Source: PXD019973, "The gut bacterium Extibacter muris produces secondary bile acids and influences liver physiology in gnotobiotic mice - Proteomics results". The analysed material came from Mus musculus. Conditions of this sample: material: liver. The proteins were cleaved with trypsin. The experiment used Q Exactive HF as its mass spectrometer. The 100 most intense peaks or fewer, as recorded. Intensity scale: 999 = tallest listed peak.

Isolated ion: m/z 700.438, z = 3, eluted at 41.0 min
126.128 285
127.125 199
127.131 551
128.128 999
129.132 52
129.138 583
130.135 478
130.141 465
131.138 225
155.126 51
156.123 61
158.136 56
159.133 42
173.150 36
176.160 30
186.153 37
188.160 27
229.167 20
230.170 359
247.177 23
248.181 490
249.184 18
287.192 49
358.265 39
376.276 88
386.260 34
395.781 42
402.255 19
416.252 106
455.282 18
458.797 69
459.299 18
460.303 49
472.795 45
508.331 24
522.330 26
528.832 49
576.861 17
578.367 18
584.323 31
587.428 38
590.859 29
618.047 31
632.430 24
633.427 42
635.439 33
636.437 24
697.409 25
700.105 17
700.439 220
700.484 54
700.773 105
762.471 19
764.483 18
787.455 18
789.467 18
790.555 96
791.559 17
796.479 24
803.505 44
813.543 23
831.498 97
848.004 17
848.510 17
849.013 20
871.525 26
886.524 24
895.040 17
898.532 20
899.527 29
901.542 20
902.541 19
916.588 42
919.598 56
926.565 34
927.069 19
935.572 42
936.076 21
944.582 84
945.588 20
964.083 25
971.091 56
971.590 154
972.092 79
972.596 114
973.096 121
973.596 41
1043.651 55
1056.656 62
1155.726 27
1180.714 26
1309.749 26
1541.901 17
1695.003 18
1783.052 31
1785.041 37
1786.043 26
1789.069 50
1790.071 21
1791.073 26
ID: no peptide assigned
Measured neutral mass: 2098.292 Da